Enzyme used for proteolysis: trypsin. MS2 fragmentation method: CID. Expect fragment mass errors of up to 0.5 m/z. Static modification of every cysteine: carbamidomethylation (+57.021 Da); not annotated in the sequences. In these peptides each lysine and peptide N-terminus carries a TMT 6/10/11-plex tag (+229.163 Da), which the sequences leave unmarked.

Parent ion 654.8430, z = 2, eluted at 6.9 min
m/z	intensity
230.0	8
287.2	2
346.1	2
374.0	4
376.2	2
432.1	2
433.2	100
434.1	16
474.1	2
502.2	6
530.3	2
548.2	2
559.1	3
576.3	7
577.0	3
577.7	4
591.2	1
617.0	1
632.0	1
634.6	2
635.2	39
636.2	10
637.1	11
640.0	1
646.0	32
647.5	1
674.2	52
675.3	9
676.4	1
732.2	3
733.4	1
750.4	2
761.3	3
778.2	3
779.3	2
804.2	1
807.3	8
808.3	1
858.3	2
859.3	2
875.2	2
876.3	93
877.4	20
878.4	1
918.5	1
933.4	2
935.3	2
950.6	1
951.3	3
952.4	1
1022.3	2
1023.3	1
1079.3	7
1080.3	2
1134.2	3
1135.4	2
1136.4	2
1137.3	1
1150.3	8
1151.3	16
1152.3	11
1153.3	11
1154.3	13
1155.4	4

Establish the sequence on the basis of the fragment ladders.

From precursor m/z 654.8430 and charge 2+, the neutral mass comes to 1307.671 Da.

y ions: C-terminus first, starting mass water plus a proton (19.018):
y1 376.2: +357.2 = K(+229.16)
y2 433.2: +57.0 = G
y3 548.2: +115.0 = D
y4 635.2: +87.0 = S
y5 750.4: +115.2 = D
y6 807.3: +56.9 = G
y8 1022.3: +215.0 = a gap that could be N + T, or Q + S
Gap between the last y ion and the whole peptide (MH+): 286.4 = G with the terminal +229.16

Starting from a proton (1.007), the b series reads from the N-terminus:
b(n) 502.2: +501.2 = an open gap
b(n) 559.1: +56.9 = G
b(n) 674.2: +115.1 = D
b(n) 761.3: +87.1 = S
b(n) 876.3: +115.0 = D
b(n) 933.4: +57.1 = G
Step from the last b ion to MH+ less water: 357.3 = K(+229.16)

These steps get as far as G<215.0>GDSDGK, leaving the gaps open.

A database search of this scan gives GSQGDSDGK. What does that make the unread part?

The gap of 215.0 is SQ, calculated 215.091.
Total: 1307.672 Da calculated, 1307.671 Da from the precursor.

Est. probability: 0.99
Identified fragments:
346.1	a_2
376.2	y_1
433.2	y_2
434.1	y_2 iso1
502.2	b_3
530.3	y_3-18
548.2	y_3
559.1	b_4
635.2	y_4
636.2	y_4 iso1
646.0	precursor-18^2
674.2	b_5
675.3	b_5 iso1
732.2	y_5-18
733.4	y_5-18 iso1
750.4	y_5
761.3	b_6
807.3	y_6
808.3	y_6 iso1
858.3	b_7-18
859.3	b_7-17
876.3	b_7
877.4	b_7 iso1
933.4	b_8
1022.3	y_8
1023.3	y_8 iso1